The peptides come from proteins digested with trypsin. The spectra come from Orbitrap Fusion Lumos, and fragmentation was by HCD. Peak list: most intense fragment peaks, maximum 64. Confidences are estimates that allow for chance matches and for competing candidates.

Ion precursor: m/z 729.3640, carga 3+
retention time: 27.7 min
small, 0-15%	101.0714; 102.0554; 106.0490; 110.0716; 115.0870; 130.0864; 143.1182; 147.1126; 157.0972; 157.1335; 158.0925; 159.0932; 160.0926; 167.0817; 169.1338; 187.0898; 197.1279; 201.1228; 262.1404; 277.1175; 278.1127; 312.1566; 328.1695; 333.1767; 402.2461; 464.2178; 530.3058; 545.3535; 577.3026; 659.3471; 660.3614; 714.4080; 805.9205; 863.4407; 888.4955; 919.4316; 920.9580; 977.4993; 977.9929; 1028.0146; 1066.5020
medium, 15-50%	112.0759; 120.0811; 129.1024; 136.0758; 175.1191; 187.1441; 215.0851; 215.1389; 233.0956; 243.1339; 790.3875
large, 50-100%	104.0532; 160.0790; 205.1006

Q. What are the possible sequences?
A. MTLDDFRIKFEMEQNLR [0.99]

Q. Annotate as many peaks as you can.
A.
101.0714: Q immonium
102.0554: E immonium
104.0532: M immonium
120.0811: F immonium
158.0925: y1-NH3
175.1191: y1
187.1441: internal TL-CO
197.1279: internal TL-H2O
205.1006: a2
215.0851: b2-H2O
215.1389: internal TL
233.0956: b2
277.1175: internal FE
328.1695: b3-H2O
402.2461: y3
530.3058: y4
545.3535: internal FRIK
659.3471: y5
790.3875: y6
805.9205: y12++
863.4407: y13++
919.4316: y7
920.9580: y14++
977.4993: y15++
977.9929: y15++ 13C
1028.0146: y16++
1066.5020: y8

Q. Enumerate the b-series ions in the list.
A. b2.

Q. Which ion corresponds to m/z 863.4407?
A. m/z 863.4407 represents y13++, namely the last 13 residues (DFRIKFEMEQNLR), charge 2+.

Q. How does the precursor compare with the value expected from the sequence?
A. Using the theoretical m/z of 729.3626, one obtains an error of +1.9 ppm.

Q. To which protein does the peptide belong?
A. Keratin, type I cytoskeletal 9 (KRT9, P35527), residues 234 to 250.